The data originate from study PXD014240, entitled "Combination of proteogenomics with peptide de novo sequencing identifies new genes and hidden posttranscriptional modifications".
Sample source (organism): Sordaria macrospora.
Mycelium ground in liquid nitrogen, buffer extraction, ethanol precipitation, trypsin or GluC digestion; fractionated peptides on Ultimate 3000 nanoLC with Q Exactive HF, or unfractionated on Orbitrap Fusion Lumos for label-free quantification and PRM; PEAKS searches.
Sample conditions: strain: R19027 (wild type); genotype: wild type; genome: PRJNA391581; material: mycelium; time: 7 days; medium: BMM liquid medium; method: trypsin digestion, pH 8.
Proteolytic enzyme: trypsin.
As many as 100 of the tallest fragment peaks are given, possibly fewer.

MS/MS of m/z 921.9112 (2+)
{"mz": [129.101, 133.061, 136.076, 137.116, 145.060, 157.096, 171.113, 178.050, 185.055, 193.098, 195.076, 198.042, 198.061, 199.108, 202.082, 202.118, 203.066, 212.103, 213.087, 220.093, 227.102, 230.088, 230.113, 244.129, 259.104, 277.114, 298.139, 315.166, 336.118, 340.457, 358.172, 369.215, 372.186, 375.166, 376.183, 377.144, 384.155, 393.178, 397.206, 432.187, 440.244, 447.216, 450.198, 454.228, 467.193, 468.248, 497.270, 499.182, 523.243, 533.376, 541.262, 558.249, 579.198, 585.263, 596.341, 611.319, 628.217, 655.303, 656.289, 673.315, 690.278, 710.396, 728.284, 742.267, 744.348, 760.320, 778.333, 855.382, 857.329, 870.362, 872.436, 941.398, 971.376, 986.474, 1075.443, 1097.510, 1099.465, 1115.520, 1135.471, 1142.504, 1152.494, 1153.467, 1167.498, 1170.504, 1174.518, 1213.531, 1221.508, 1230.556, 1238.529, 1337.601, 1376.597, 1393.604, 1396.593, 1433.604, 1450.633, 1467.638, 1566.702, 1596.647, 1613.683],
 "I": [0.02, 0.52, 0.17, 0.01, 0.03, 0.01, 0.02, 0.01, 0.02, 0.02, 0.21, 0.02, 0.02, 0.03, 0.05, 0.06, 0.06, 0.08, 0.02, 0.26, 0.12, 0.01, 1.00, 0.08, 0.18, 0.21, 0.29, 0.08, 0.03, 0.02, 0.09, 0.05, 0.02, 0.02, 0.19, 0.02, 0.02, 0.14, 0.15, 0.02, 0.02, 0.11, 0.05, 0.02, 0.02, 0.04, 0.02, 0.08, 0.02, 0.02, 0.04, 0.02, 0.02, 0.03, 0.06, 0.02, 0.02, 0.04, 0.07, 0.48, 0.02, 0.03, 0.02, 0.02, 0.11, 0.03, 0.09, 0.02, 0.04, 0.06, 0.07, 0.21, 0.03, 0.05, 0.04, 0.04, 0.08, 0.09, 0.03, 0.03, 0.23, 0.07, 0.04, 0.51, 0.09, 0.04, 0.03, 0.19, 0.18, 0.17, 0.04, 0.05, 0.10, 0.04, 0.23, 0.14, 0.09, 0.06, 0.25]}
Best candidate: TQYGYDENKAPEAVGSN [99%]
Chemical formula: C78H115N21O31; Error: +0.6 ppm; Matched intensity: 81%; Backbone bonds with an ion: 14 of 16; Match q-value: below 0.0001; Protein match: ACB domain-containing protein (SMACR_01001, A0A8S8ZKQ8); Residues: 85-101; Protein's organism: Sordaria macrospora; Observed mass: 1841.808 Da; Residues the ladder does not order: T1-Q2, P11-E12
Marked peaks: 129.101 = int(VG-CO) | 133.061 = y1 | 136.076 = immonium Y | 145.060 = int(GS) | 157.096 = int(VG) | 171.113 = int(AV) | 199.108 = int(PE-CO) | 202.082 = y2-H2O | 202.118 = a2 | 203.066 = y2-NH3 | 212.103 = b2-H2O | 213.087 = b2-NH3 | 220.093 = y2 | 227.102 = int(PE) | 230.113 = b2 | 244.129 = int(VGS) | 259.104 = y3-H2O | 277.114 = y3 | 298.139 = int(APE) | 315.166 = int(AVGS) | 336.118 = int(GYD) | 358.172 = y4-H2O | 372.186 = int(ENK) | 375.166 = b3-H2O | 376.183 = y4 | 384.155 = int(YGY) | 393.178 = b3 | 397.206 = int(PEAV) | 432.187 = b4-H2O | 447.216 = y5 | 450.198 = b4 | 454.228 = int(PEAVG) | 499.182 = int(YGYD) | 541.262 = int(PEAVGS) | 558.249 = y6-H2O | 655.303 = y7-H2O | 656.289 = y7-NH3 | 673.315 = y7 | 690.278 = b12-NH3 2+ | 728.284 = b6 | 744.348 = y8 | 857.329 = b7 | 872.436 = y9 | 971.376 = b8 | 986.474 = y10 | 1097.510 = y11-H2O | 1099.465 = b9 | 1115.520 = y11 | 1142.504 = a10 | 1152.494 = b10-H2O | 1153.467 = b10-NH3 | 1170.504 = b10 | 1213.531 = y12-NH3 | 1230.556 = y12 | 1376.597 = y13-NH3 | 1393.604 = y13 | 1396.593 = b12 | 1433.604 = y14-NH3 | 1450.633 = y14 | 1467.638 = b13 | 1566.702 = b14 | 1613.683 = y15